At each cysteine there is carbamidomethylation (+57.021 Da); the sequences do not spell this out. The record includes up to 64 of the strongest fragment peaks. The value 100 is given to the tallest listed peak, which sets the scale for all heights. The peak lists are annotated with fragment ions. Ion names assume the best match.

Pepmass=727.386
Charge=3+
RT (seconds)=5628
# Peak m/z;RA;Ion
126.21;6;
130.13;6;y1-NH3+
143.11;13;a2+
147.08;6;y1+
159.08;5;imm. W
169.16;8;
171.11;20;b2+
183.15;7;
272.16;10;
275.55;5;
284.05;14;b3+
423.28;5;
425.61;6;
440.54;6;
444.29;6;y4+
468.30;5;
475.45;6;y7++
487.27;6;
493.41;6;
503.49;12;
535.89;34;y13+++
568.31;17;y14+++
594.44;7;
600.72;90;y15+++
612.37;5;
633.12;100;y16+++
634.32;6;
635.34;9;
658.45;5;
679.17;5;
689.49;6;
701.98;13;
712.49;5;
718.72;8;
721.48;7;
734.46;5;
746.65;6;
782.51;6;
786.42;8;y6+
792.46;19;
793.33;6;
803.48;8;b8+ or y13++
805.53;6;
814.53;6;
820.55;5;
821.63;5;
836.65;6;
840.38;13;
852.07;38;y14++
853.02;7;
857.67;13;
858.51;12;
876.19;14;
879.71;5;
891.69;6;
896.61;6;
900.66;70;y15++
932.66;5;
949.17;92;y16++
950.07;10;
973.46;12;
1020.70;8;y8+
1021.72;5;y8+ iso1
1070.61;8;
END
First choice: GLLPPPIDDIEAYWRPAEK
How sure: very strong, 99%
Mods: none | Formula: C102H154N24O29 | Calculated monoisotopic mass: 2179.1314 Da | Intensity explained: 62% | Bonds covered: 10 of 18 | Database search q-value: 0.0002

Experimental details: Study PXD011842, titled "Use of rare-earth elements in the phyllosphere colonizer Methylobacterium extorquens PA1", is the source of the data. Sample source (organism): Methylorubrum extorquens PA1. Recorded for this sample: strain: PA1; material: bacterial cells. Digestion of the proteins employed trypsin. How were the spectra acquired? On Orbitrap Fusion, using HCD. Low-resolution MS/MS; allow 0.5 m/z on fragment masses.